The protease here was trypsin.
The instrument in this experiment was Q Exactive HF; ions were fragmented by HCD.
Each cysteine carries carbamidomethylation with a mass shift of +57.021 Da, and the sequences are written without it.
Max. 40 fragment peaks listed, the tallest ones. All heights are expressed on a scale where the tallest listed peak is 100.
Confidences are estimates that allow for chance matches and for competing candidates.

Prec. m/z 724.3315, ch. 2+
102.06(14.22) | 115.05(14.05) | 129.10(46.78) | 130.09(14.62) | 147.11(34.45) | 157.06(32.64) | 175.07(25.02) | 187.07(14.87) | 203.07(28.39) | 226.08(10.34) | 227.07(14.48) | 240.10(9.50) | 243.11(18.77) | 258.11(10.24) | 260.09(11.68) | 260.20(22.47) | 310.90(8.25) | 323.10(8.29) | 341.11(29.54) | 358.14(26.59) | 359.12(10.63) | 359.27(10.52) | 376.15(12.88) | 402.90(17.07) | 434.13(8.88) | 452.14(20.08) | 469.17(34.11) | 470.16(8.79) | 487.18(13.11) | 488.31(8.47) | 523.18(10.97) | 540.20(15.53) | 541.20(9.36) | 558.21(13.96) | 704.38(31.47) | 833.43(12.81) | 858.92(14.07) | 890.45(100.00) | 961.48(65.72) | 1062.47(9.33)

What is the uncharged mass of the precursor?
Result 1446.648 Da; calc: (m/z − 1.00728) × 2.

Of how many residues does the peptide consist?
Residue count: 13.

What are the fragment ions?
147.11 [y1 +K] | 260.20 [y2 +I] | 359.27 [y3 +V] | 488.31 [y4 +E] | 704.38 [y6 +SE] | 833.43 [y7 +E] | 890.45 [y8 +G] | 961.48 [y9 +A] | 359.12 [b3 +EDN] | 487.18 [b4 +Q] | 558.21 [b5 +A] | 129.10 [y1-H2O] | 130.09 [y1-NH3] | 227.07 [b2-H2O] | 341.11 [b3-H2O] | 469.17 [b4-H2O] | 540.20 [b5-H2O] | 541.20 [b5-NH3] | 102.06 [a1] | 187.07 [int. GE] | 240.10 [int. AGE-H2O] | 243.11 [int. NQ] | 258.11 [int. AGE] | 358.14 [int. DNQ]

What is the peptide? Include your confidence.
  EDNQAGESEEVIK (0.99)

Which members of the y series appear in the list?
y1, y2, y3, y4, y6, y7, y8 and y9.

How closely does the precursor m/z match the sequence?
Taking 724.3310 as the calculated m/z, the error equals +0.7 ppm.

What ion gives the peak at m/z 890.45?
The ion y8 gives the peak at m/z 890.45; it corresponds to the last 8 residues (GESEEVIK), charge 1+.